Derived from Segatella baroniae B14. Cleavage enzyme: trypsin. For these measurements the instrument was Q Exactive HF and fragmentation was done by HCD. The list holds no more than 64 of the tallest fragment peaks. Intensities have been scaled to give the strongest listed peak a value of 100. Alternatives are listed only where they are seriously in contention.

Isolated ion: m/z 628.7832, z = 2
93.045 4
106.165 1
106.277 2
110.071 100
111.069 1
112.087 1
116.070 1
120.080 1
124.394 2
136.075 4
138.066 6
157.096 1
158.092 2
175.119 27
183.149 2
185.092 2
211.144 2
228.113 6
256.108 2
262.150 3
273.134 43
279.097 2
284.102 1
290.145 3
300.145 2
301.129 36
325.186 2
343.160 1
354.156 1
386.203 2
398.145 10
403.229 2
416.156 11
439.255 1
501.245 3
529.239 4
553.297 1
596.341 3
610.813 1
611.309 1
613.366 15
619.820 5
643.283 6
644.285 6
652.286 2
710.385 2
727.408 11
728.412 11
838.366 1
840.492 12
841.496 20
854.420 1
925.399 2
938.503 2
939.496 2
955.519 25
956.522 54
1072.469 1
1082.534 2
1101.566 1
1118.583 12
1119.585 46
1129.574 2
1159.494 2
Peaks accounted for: y1 (175.119) | y2 (262.150) | y6 (652.286) | y7 (838.366) | y8 (925.399) | y9 (1072.469) | y10 (1159.494) | b2 (185.092) | y1-17 (158.092) | a2 (157.096) | imm R-17 (112.087) | imm F (120.080)
Suggested sequence: PSFSWSTSDSR
Confidence in the match: fair
Other contenders: none in contention